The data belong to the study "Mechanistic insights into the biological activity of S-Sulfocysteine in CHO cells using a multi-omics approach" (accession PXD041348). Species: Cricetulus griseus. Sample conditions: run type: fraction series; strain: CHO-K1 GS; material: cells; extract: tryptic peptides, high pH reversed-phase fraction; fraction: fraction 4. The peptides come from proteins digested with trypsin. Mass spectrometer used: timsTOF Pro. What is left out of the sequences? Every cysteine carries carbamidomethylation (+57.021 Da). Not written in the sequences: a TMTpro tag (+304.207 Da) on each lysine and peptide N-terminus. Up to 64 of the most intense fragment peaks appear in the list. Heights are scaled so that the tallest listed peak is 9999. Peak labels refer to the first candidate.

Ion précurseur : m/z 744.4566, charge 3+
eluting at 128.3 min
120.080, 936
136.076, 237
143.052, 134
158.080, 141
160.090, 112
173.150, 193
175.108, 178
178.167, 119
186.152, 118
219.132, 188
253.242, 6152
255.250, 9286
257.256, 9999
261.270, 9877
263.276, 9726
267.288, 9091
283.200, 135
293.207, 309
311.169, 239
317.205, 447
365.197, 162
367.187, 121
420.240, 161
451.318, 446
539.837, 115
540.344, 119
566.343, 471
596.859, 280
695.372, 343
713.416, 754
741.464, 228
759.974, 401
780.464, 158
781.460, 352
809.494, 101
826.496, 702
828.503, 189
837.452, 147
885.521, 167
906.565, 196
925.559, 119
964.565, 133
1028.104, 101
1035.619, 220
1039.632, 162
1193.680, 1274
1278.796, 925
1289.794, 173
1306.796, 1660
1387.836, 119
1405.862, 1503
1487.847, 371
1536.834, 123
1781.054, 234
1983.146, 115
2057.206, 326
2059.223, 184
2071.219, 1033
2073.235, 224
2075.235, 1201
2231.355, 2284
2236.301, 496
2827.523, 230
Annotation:
451.318	y1 +K
566.343	y2 +D
713.416	y3 +F
826.496	y4 +L
925.559	y5 +V
906.565	y10(2+)
420.240	b1 +D
540.344	b4(2+) +KLN
1306.796	b6 +NL
1405.862	b7 +V
759.974	b8(2+) +L
1781.054	b10 +FD
1387.836	b7-18
1278.796	a6
2231.355	prec
120.080	imm. F
Proposed peptides:
#1 DKLNNLVLFDK - 0.90
Theoretical neutral mass: 2230.3507 Da | Mass error: -1.2 ppm | Bond coverage: 7 of 10 | Observed mass: 2230.348 Da